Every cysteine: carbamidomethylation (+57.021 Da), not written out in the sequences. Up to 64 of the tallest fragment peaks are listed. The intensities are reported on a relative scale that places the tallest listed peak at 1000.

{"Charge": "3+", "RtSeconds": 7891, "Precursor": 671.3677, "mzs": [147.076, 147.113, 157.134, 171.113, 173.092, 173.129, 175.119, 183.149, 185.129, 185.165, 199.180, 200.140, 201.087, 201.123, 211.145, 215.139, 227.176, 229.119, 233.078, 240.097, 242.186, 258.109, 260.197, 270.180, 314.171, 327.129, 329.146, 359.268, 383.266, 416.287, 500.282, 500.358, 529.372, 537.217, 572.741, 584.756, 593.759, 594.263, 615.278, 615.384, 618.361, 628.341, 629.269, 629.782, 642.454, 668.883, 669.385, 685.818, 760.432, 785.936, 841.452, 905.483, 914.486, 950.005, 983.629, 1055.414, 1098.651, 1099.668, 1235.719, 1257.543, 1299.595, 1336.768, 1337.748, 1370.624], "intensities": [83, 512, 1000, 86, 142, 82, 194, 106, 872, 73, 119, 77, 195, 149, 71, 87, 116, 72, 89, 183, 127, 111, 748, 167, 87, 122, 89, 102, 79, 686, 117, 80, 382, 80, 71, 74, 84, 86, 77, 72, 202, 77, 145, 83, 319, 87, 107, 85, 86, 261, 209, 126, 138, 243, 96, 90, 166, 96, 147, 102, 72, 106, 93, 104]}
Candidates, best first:
1. IAEQSFTHDNNLLIGVIK	99%
Formula: C90H146N24O28; Error: +3.7 ppm; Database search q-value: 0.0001; Protein: TransThyretin-Related family domain (CELE_D1086.17, A4UVL1); Location: 150-167; Species: Caenorhabditis elegans; Residues the ladder does not order: S5-F6
Marked peaks: 147.113 (y1) | 157.134 (a2) | 171.113 (int. IG) | 173.092 (int. AE-CO) | 185.129 (b2) | 199.180 (int. LL-CO) | 201.087 (int. AE) | 227.176 (int. LL) | 240.097 (int. EQ-H2O) | 242.186 (y2-H2O) | 258.109 (int. EQ) | 260.197 (y2) | 270.180 (int. IGV) | 314.171 (b3) | 329.146 (int. AEQ) | 359.268 (y3) | 383.266 (int. LIGV) | 416.287 (y4) | 529.372 (y5) | 618.361 (y11++) | 629.269 (b11++) | 642.454 (y6) | 668.883 (y12++) | 669.385 (y12++ isotope) | 685.818 (b12++) | 785.936 (y14++) | 841.452 (y15-NH3++) | 905.483 (y16-H2O++) | 914.486 (y16++) | 950.005 (y17++) | 983.629 (y9) | 1098.651 (y10) | 1235.719 (y11) | 1257.543 (b11) | 1336.768 (y12) | 1370.624 (b12)

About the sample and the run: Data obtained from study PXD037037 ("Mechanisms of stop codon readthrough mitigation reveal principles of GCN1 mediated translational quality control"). The study covers Caenorhabditis elegans and Homo sapiens. Proteins were cut into peptides with trypsin. Fragmentation: HCD; instrument: Q Exactive HF.